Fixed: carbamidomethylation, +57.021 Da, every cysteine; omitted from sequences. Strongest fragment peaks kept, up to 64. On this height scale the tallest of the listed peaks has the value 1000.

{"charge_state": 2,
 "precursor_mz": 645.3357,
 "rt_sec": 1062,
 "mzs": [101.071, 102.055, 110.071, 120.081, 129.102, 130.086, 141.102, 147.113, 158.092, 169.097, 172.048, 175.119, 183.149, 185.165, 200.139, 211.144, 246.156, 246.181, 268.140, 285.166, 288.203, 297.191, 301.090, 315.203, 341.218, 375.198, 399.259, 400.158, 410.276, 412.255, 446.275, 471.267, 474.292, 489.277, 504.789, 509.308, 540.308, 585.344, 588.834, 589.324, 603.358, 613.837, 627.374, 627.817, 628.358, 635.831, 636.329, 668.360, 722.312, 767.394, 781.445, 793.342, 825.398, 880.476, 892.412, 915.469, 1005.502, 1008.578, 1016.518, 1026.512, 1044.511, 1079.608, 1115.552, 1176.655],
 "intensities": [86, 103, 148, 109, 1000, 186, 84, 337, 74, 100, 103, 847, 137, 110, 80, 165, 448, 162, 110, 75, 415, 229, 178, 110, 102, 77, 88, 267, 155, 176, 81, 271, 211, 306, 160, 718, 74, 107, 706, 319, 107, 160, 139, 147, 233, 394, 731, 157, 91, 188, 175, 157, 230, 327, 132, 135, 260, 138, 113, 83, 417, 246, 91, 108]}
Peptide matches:
1) QRLVASMEEAR	firm
Modifications: none
Calculated monoisotopic mass: 1288.6558 Da
Precursor mass error: +0.8 ppm
Explained intensity: 28%
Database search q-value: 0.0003
Source protein: Plectin (PLEC, Q15149)
Taxon: Homo sapiens
Identified fragments:
- a1, 101.071
- imm. E, 102.055
- y1-NH3, 158.092
- y1, 175.119
- y2, 246.156
- b2-NH3, 268.140
- b2, 285.166
- y3, 375.198
- precursor-H2O 2+, 636.329
- y6, 722.312
- y7, 793.342
- y8, 892.412
- b8, 915.469
- y9, 1005.502
- a9, 1016.518
- b9, 1044.511
- b10, 1115.552

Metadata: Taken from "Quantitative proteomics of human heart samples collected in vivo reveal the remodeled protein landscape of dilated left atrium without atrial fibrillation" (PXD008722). Source organism: Homo sapiens. Experimental condition: material: right atrium biopsy; clinical group: mitral valve regurgitation; fraction: 10. Peptides were generated by digestion with trypsin. Spectra were recorded on Q Exactive using HCD fragmentation.